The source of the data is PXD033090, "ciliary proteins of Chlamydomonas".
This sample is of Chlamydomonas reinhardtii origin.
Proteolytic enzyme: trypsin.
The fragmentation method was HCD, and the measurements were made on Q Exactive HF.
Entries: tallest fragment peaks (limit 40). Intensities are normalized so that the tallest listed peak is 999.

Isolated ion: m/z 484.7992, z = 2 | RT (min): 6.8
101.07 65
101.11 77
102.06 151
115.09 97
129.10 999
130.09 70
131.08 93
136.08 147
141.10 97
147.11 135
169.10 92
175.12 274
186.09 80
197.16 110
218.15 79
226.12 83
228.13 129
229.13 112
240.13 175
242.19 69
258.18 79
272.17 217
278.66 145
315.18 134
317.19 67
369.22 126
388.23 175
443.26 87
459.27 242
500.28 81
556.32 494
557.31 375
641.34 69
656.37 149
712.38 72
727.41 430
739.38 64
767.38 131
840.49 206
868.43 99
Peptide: KLAVGGPQAK
Confidence in the match: almost certain, 99%
PTMs: none
Source protein: cGMP-dependent protein kinase (CPKG1, Q695H0)
Position in protein: 107-116
Taxon: Chlamydomonas reinhardtii
Neutral mass: 967.584 Da
Residues whose order the peaks leave open: V4-G5, P7-Q8
Ions assigned: Imm-Q at 101.07; a1 at 101.11; y1-18 at 129.10; y1-17 at 130.09; y1 at 147.11; y2 at 218.15; AVG internal at 228.13; b2 at 242.19; y4 at 443.26; y5 at 500.28; y7 at 656.37; y8 at 727.41; y9 at 840.49
Further peaks fit a co-eluting peptide: SARPPGSNEPAAAAR, charge 3, m/z 484.59; its peaks: y1 at 175.12; b3 at 315.18; y3 at 317.19; y4 at 388.23; y5 at 459.27; y6 at 556.32; b8 at 767.38